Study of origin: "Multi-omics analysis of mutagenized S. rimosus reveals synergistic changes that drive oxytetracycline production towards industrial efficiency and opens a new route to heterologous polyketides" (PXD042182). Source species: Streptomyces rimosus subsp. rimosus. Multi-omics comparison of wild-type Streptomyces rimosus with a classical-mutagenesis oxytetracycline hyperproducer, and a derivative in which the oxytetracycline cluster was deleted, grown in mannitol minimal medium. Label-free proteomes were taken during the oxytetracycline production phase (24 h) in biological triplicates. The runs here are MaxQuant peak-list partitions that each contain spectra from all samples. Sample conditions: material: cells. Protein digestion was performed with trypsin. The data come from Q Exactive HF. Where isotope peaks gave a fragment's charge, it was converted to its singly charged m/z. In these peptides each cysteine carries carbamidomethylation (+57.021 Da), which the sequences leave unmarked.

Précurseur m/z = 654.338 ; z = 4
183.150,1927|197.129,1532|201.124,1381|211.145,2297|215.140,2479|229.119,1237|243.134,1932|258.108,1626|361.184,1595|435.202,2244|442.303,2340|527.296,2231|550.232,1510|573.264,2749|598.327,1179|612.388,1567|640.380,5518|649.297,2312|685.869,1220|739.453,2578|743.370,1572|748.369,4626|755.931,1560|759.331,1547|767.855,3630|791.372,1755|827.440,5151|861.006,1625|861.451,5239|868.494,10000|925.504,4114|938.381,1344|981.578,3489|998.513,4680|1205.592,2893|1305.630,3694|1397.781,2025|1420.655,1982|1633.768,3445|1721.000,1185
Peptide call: LREQLVELVNDGSYHLVVDMER (0.99)
Mods: none | Formula: C113H184N32O37S | Explained intensity: 63% | Bonds covered: 14 of 21 | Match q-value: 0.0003 | Species: Streptomyces rimosus
Peaks accounted for: 435.202: y3 +MER | 550.232: y4 +D | 649.297: y5 +V | 748.369: y6 +V | 861.451: y7 +L | 998.513: y8 +H | 1305.630: y11 +GSY | 1420.655: y12 +D | 767.855: y13++ +N | 1633.768: y14 +V | 527.296: b4 | 640.380: b5 +L | 739.453: b6 +V | 868.494: b7 +E | 981.578: b8 +L | 612.388: a5 | 201.124: internal-VE-CO | 215.140: internal-EL-CO | 229.119: internal-VE | 243.134: internal-EL | 258.108: internal-EQ